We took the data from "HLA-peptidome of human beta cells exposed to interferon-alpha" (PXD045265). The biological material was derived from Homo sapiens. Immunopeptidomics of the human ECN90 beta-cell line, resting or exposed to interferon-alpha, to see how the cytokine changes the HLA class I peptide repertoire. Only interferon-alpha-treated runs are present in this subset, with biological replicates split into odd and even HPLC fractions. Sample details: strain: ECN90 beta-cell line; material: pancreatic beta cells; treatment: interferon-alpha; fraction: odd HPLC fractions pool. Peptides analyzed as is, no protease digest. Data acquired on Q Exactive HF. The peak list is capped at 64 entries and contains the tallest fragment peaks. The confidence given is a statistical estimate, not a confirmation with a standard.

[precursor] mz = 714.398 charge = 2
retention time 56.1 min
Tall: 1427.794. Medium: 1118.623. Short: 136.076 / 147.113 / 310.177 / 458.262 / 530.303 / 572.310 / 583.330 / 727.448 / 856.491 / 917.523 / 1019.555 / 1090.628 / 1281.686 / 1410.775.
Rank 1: RTIATALEYVYK
Probability: 90%
Calculated mass: 1426.7820 Da
Explained intensity: 93%
Cleavages seen: 5 of 11
Protein's organism: Homo sapiens
Neutral mass: 1426.781 Da
Residues whose order the peaks leave open: R1-L7
Explained peaks:
y(1) 147.113
y(2) 310.177
y(4) 572.310
b(7) 727.448
b(8) 856.491
b(9) 1019.555
b(10) 1118.623
b(11) 1281.686
a(10) 1090.628
parent 1427.794
Y immonium 136.076